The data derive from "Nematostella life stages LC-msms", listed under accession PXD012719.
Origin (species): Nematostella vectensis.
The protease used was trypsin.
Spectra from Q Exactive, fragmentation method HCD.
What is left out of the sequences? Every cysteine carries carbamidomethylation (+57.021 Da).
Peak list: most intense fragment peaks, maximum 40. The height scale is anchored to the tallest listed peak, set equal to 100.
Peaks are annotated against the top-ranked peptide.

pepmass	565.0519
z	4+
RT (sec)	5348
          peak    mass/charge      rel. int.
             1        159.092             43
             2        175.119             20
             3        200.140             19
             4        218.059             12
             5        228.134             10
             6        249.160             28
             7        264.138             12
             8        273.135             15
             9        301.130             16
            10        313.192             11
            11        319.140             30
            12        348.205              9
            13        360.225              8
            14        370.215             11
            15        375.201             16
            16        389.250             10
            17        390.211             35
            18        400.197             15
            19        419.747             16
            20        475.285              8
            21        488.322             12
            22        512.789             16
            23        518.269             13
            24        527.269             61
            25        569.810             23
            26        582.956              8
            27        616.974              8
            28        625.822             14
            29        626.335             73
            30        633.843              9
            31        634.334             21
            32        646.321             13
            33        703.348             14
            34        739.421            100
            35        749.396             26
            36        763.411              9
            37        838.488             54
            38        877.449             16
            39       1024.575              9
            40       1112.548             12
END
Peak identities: 159.092 is W immonium | 175.119 is y1 | 200.140 is int. NL-CO | 228.134 is int. NL | 264.138 is y4(2+) | 273.135 is int. NW-CO | 301.130 is int. NW | 348.205 is int. PLH | 370.215 is y6(2+) | 390.211 is y3 | 400.197 is int. NWV | 419.747 is y7(2+) | 512.789 is y8(2+) | 527.269 is y4 | 569.810 is y9(2+) | 625.822 is y10-NH3(2+) | 626.335 is y5 | 634.334 is y10(2+) | 739.421 is y6 | 763.411 is b8 | 838.488 is y7 | 877.449 is b9 | 1024.575 is y8
Proposed peptide: GAPLHSTVNLENWVIVHTNR (confident, 99%)
Calculated monoisotopic mass: 2256.1763 Da
Bonds covered: 11 of 19
Neutral mass: 2256.178 Da
Order not shown by the fragments: G1-V8, T18-N19